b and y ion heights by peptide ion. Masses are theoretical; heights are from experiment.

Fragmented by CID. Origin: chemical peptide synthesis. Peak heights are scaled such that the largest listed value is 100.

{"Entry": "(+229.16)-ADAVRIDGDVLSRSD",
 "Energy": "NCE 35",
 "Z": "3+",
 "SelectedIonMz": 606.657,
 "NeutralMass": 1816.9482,
 "mass_to_charge": [571.80, 485.78, 701.87, 676.36, 848.41, 416.23, 677.88, 586.34, 791.39, 577.29, 371.72, 487.27, 721.40, 621.34, 963.44, 464.21, 759.38, 377.18, 301.21, 428.27, 514.29, 1076.52, 666.35, 799.45, 742.44],
 "int": [100, 59, 58, 42, 39, 32, 24, 21, 12, 11, 10, 10, 10, 7, 6, 5, 5, 4, 3, 3, 3, 3, 2, 2, 1],
 "ion": ["b9 2+", "b7 2+", "y13 2+", "y6", "y8", "b2", "b11 2+", "b4", "y7", "y5", "b5 2+", "b3", "b12 2+", "b10 2+", "y9", "y4", "y14 2+", "y3", "b1", "b6 2+", "b8 2+", "y10", "y12 2+", "b13 2+", "b5"]}

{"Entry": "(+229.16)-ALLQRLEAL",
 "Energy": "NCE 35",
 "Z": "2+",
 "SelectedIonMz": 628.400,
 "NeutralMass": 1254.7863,
 "mass_to_charge": [527.38, 406.27, 562.85, 955.59, 414.29, 842.51, 301.21, 655.43, 729.43, 462.81, 601.37, 203.14, 811.54, 1053.66, 445.27, 924.62],
 "int": [100, 28, 28, 21, 20, 18, 16, 15, 9, 8, 5, 2, 2, 2, 1, 1],
 "ion": ["b3", "b5 2+", "b8 2+", "y8", "b2", "y7", "b1", "b4", "y6", "b6 2+", "y5", "y2", "b5", "b7", "y4", "b6"]}

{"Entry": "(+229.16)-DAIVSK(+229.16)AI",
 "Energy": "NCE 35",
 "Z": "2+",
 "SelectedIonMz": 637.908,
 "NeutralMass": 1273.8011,
 "mass_to_charge": [572.36, 536.84, 746.50, 529.32, 628.39, 647.43, 930.62, 345.20, 416.23, 859.58, 560.40, 715.42],
 "int": [100, 84, 59, 53, 37, 37, 36, 35, 35, 25, 15, 11],
 "ion": ["b7 2+", "b6 2+", "y5", "b3", "b4", "y4", "y7", "b1", "b2", "y6", "y3", "b5"]}

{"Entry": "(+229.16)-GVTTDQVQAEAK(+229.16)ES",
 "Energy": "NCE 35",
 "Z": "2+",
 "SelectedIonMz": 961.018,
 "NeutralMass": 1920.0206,
 "mass_to_charge": [908.50, 703.38, 1218.65, 930.51, 843.97, 663.39, 831.44, 1258.65, 863.47, 991.53, 792.43, 1058.57, 1129.61, 592.35, 386.26, 1090.59, 1535.78, 487.31, 1333.68, 1329.68, 1434.73, 817.93, 588.36, 287.19, 667.34, 717.87, 1634.84],
 "int": [100, 91, 47, 40, 31, 30, 25, 23, 20, 20, 18, 17, 17, 13, 12, 12, 12, 11, 10, 9, 8, 7, 6, 4, 3, 3, 1],
 "ion": ["b13 2+", "b5", "y9", "b7", "b12 2+", "y4", "b6", "b10", "y6", "y7", "y5", "b8", "b9", "y3", "b2", "y8", "y12", "b3", "y10", "b11", "y11", "y13 2+", "b4", "b1", "y10 2+", "y11 2+", "y13"]}

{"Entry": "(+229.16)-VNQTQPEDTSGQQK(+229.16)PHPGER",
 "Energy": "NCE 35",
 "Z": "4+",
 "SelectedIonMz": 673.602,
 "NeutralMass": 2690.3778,
 "mass_to_charge": [946.48, 800.45, 571.34, 517.61, 745.39, 443.28, 458.24, 725.39, 833.43, 775.92, 681.88, 692.35, 329.24, 839.76, 897.95, 1000.53, 1010.51, 346.68, 525.31, 555.96, 589.34, 653.36, 1141.57, 483.93, 631.32],
 "int": [100, 39, 20, 15, 15, 11, 10, 9, 9, 8, 7, 7, 5, 5, 5, 5, 5, 2, 2, 2, 2, 2, 2, 1, 1],
 "ion": ["y15 2+", "b5", "b3", "y12 3+", "b16 3+", "b2", "y4", "y11 2+", "y13 2+", "y12 2+", "y10 2+", "y6", "b1", "b19 3+", "y14 2+", "b14 2+", "y16 2+", "y6 2+", "y7 2+", "y13 3+", "y8 2+", "y9 2+", "b8", "y11 3+", "y15 3+"]}

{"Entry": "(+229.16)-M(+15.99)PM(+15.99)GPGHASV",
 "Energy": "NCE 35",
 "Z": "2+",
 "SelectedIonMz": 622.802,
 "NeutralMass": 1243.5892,
 "mass_to_charge": [520.75, 485.23, 564.26, 377.21, 868.40, 567.29, 678.32, 832.39, 413.21, 312.66, 470.24, 969.45, 434.70],
 "int": [100, 78, 60, 10, 10, 6, 6, 6, 4, 2, 2, 2, 1],
 "ion": ["b8 2+", "b7 2+", "b9 2+", "b1", "y9", "y6", "b4", "b6", "y4", "y7 2+", "y5", "b7", "y9 2+"]}

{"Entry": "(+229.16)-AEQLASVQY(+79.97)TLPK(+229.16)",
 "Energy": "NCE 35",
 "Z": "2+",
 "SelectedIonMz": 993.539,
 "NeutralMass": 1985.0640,
 "mass_to_charge": [473.33, 742.43, 1513.75, 1244.65, 671.39, 928.53, 829.46, 558.31, 930.49, 1315.69, 1056.59, 430.25, 1157.62, 586.41, 376.28, 687.46, 1299.62, 1400.67, 1428.77, 714.89, 301.21, 1058.55, 1610.80],
 "int": [100, 44, 39, 32, 30, 21, 20, 19, 18, 16, 15, 13, 13, 12, 11, 11, 9, 9, 8, 3, 2, 2, 2],
 "ion": ["y2", "b5", "b11", "y8", "b4", "b7", "b6", "b3", "y5", "y9", "b8", "b2", "y7", "y3", "y1", "y4", "b9", "b10", "y10", "y10 2+", "b1", "y6", "b12"]}

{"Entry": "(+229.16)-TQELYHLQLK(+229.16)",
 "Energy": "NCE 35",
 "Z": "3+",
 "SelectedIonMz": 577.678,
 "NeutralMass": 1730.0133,
 "mass_to_charge": [501.27, 617.42, 864.47, 557.81, 489.36, 376.28, 621.84, 730.50, 434.28, 701.40, 678.38, 515.82, 588.32, 1001.53, 459.28, 700.91, 331.22, 867.56, 636.88, 188.64, 365.75, 1030.62],
 "int": [100, 68, 64, 62, 56, 51, 51, 50, 26, 21, 19, 14, 12, 8, 6, 6, 4, 4, 3, 1, 1, 1],
 "ion": ["b6 2+", "y3", "b5", "b7 2+", "y2", "y1", "b8 2+", "y4", "y5 2+", "b4", "b9 2+", "y6 2+", "b3", "b6", "b2", "y9 2+", "b1", "y5", "y8 2+", "y1 2+", "y4 2+", "y6"]}

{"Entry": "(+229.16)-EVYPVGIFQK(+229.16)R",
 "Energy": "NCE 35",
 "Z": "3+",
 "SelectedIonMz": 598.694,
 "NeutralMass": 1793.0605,
 "mass_to_charge": [718.40, 621.34, 668.90, 810.48, 587.37, 874.49, 359.21, 458.28, 987.57, 817.47, 1173.73, 807.50, 660.44, 977.61, 404.26, 489.31, 175.12, 460.80, 532.38, 266.69, 920.59, 1134.64],
 "int": [100, 90, 84, 81, 77, 55, 48, 35, 26, 23, 19, 16, 13, 13, 10, 10, 6, 6, 6, 3, 3, 3],
 "ion": ["b4", "b3", "y9 2+", "b10 2+", "y8 2+", "b6", "b1", "b2", "b7", "b5", "y8", "y4", "y3", "y6", "y4 2+", "y6 2+", "y1", "y5 2+", "y2", "y2 2+", "y5", "b8"]}

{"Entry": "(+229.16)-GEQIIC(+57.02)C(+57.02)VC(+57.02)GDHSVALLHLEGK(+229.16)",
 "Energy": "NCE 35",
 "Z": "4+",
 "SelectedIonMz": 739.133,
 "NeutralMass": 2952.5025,
 "mass_to_charge": [1071.52, 675.42, 562.34, 1014.98, 882.97, 841.08, 760.37, 657.38, 958.44, 433.30, 798.06, 932.50, 770.46, 716.93, 544.29, 804.08, 1092.53, 588.98, 812.48, 802.95, 922.92, 376.28, 648.40, 1012.52, 930.49, 622.00, 860.09, 478.29, 728.69, 925.57, 774.44, 873.38, 406.75, 604.88, 829.87, 1090.52, 1109.69, 766.38, 1189.59, 535.64, 1140.05, 416.23, 555.35, 1038.65, 463.29, 519.83, 889.78, 1149.07, 432.60, 516.63, 846.77, 1521.67, 1208.76, 1349.62, 1432.85, 338.22, 1205.62, 1295.79],
 "int": [100, 94, 87, 82, 64, 58, 57, 53, 47, 44, 39, 38, 37, 31, 26, 25, 25, 24, 23, 21, 19, 18, 17, 17, 14, 13, 13, 11, 11, 11, 10, 10, 9, 9, 9, 9, 9, 8, 8, 6, 6, 5, 5, 5, 4, 4, 4, 4, 3, 3, 3, 3, 2, 2, 2, 1, 1, 1],
 "ion": ["b17 2+", "y4", "y3", "b16 2+", "y14 2+", "b20 3+", "b18 3+", "b4", "b15 2+", "y2", "b19 3+", "y15 2+", "b5", "y11 2+", "b3", "y19 3+", "y17 2+", "y14 3+", "y5", "y13 2+", "b14 2+", "y1", "y10 2+", "y16 2+", "b6", "y15 3+", "b21 3+", "y11 3+", "y17 3+", "y6", "y12 2+", "b13 2+", "y5 2+", "y9 2+", "b12 2+", "b7", "y8", "y18 3+", "b8", "y13 3+", "b18 2+", "b2", "y8 2+", "y7", "y6 2+", "y7 2+", "y21 3+", "y18 2+", "y10 3+", "y12 3+", "y20 3+", "b11", "y9", "b9", "y11", "y4 2+", "y19 2+", "y10"]}